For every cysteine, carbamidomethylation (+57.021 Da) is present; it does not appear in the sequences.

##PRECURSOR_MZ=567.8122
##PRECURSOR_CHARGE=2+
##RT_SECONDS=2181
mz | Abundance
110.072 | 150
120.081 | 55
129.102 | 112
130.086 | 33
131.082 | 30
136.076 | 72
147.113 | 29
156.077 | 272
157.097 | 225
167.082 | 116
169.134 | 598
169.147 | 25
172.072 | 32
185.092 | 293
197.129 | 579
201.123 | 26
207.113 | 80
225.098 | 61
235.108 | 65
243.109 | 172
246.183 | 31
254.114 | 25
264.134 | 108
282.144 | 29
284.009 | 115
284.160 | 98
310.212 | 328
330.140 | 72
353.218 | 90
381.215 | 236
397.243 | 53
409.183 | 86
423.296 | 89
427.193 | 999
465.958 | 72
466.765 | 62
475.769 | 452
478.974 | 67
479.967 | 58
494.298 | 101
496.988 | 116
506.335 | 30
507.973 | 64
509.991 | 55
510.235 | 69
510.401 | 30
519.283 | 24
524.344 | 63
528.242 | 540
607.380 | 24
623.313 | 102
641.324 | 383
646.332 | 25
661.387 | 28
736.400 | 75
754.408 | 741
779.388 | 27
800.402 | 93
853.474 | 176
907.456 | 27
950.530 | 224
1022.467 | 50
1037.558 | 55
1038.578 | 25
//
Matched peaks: 156.077 y1 +H, 243.109 y2 +S, 330.140 y3 +S, 427.193 y4 +P, 528.242 y5 +T, 641.324 y6 +L, 754.408 y7 +I, 853.474 y8 +V, 950.530 y9 +P, 475.769 y9 2+, 1037.558 y10 +S, 519.283 y10 2+, 185.092 b2 +PS, 282.144 b3 +P, 381.215 b4 +V, 494.298 b5 +I, 607.380 b6 +L, 225.098 y2-H2O, 409.183 y4-H2O, 510.235 y5-H2O, 623.313 y6-H2O, 736.400 y7-H2O, 466.765 y9-H2O 2+, 167.082 b2-H2O, 264.134 b3-H2O, 157.097 a2, 353.218 a4, 169.134 int(PV-CO), 197.129 int(PV), 284.160 int(SPV), 310.212 int(PVI), 397.243 int(SPVI), 423.296 int(PVIL), 524.344 int(PVILT), 110.072 H immonium
Match: PSPVILTPSSH [very strong, 99%]
PTMs: none
Elemental formula: C51H83N13O16
Monoisotopic mass: 1133.6081 Da
Precursor mass error: +1.6 ppm
Intensity explained: 84%
From protein: Zinc finger protein 621 (ZNF621, Q6ZSS3)
Observed mass: 1133.610 Da

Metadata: Source organism: Homo sapiens. The fragmentation method was HCD.